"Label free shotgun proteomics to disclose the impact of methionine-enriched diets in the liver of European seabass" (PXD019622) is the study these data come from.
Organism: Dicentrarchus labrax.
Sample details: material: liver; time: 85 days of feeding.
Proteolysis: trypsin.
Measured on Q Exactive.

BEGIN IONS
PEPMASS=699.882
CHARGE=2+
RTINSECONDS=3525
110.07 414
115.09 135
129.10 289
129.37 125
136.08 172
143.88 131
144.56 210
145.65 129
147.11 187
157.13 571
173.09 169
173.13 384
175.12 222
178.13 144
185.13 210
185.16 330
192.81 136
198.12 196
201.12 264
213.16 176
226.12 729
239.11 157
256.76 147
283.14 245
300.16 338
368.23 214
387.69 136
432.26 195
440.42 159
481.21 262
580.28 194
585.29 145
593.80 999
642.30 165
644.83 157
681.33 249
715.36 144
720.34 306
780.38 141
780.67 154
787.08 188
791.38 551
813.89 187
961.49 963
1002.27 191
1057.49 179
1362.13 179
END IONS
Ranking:
  VIPQGLAC(cam)QSGLR [0.99]
Modified residues: carbamidomethylation on C8
Chemical formula: C59H103N19O18S
Calculated mass: 1397.7449 Da
Intensity explained: 34%
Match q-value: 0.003
Measured neutral mass: 1397.749 Da
What each peak is: 175.12 is y1, 185.16 is a2, 213.16 is b2, 283.14 is internal PQG, 432.26 is y4, 585.29 is y11-NH3^2, 593.80 is y11^2, 720.34 is y6, 791.38 is y7, 961.49 is y9